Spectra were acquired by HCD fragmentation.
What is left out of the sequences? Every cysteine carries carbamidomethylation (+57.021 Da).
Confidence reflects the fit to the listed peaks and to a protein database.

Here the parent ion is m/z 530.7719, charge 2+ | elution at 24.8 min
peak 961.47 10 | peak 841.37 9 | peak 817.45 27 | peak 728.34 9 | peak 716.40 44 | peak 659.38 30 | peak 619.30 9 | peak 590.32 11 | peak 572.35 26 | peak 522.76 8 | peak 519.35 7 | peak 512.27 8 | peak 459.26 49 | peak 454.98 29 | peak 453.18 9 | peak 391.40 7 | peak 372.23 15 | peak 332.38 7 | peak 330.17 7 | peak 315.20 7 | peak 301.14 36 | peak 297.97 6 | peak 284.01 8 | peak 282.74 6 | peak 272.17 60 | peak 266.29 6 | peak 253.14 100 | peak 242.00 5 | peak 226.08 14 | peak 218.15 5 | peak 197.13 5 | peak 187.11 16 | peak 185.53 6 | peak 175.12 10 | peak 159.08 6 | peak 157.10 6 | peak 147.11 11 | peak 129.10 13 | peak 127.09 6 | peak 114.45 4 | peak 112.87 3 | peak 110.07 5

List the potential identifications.
ENTGSLSGPAK
Posterior probability: 0.99

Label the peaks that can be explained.
mz,ion
129.10,y1-H2O
147.11,y1
218.15,y2
226.08,b2-H2O
315.20,y3
372.23,y4
459.26,y5
572.35,y6
659.38,y7
716.40,y8
817.45,y9

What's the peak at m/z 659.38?
Assignment for m/z 659.38: y7, i.e. the last 7 residues (SLSGPAK), charge 1+.

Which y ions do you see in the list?
y1, y2, y3, y4, y5, y6, y7, y8 and y9.

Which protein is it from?
Putative inactive phosphatidylinositol 4-kinase alpha-like protein P1 (PI4KAP1, Q8N8J0), residues 185 to 195; the same sequence is also encoded elsewhere (other genes: 1).